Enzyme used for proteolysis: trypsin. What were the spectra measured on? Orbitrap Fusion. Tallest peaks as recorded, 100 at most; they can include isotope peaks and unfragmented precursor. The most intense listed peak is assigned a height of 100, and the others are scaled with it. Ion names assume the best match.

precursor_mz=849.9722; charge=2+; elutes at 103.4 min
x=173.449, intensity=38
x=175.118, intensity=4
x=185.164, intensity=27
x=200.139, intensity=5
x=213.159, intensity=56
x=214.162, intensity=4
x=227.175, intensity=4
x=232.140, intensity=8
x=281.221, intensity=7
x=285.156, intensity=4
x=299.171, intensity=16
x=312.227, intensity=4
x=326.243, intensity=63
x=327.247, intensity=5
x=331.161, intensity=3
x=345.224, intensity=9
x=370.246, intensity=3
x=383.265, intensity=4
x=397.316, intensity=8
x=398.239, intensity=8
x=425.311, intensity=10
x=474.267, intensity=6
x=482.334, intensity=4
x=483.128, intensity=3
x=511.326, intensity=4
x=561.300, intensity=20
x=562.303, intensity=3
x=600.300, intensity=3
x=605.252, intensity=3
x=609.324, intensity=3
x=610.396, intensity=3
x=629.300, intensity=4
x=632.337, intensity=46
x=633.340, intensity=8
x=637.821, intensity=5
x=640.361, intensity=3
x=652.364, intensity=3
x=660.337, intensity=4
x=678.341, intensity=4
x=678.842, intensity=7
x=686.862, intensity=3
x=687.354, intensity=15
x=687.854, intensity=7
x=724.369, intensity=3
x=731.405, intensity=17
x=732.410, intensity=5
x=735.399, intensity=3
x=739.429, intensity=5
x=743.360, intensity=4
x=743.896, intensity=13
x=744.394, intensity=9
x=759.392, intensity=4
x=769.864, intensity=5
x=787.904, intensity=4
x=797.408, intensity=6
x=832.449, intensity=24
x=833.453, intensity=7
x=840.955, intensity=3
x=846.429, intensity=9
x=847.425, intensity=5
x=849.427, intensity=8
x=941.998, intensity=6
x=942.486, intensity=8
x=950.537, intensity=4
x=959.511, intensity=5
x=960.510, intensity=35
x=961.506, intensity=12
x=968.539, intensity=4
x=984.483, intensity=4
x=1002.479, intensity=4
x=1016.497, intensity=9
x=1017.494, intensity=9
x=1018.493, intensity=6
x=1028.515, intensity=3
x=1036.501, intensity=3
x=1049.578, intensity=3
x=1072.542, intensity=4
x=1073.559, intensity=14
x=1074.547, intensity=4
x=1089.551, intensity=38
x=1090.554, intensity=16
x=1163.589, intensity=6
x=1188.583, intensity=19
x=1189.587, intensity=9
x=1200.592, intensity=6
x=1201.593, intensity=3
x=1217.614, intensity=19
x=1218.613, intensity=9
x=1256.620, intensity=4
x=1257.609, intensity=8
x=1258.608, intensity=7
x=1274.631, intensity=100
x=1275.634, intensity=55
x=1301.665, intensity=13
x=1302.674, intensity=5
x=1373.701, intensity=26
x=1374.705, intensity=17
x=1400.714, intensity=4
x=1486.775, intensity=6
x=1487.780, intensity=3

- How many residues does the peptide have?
  Residue count: 16.

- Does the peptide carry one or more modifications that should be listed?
  No.

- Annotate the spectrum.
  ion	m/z
y12	1274.631
b3	326.243
b2	213.159
y12 iso1	1275.634
y6	632.337
y10	1089.551
y9	960.510
a2	185.164
y13	1373.701
y8	832.449
y5	561.300
y11	1217.614
y13 iso1	1374.705
y7	731.405
y10 iso1	1090.554
y13++	687.354
y14++	743.896
y9 iso1	961.506
b4	425.311
y14++ iso1	744.394
y3	345.224
y11 iso1	1218.613
y12-NH3	1257.609
y2	232.140
y9-H2O	942.486
a4	397.316
y6 iso1	633.340
y12-NH3 iso1	1258.608
y13++ iso1	687.854
y8 iso1	833.453
y13-NH3++	678.842
y4	474.267
y14	1486.775
y11-NH3	1200.592
y7 iso1	732.410
b7	739.429
b3 iso1	327.247
y12++	637.821
b9	968.539
b2 iso1	214.162
LLVG internal	383.265
y1	175.118
b9-H2O	950.537
y12-H2O	1256.620
LL internal	227.175
b5	482.334
y13-H2O++	678.341
y12-NH3++	629.300
VGQ internal	285.156
y11-NH3 iso1	1201.593
y14 iso1	1487.780
precursor-H2O++	840.955
y11-H2O++	600.300
y5 iso1	562.303
b6	610.396

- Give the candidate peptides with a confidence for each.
  VLLVGQEQTVASELGR
Confidence in the match: confident
Next best: none
Another precursor seems to contribute: VAQVLDGGLSVEVEGAR, 2+, precursor 849.95. Ions: b3 299.171, b4 398.239, b5 511.326, y8 846.429, y9 959.511, y11 1073.559, y12 1188.583, y13 1301.665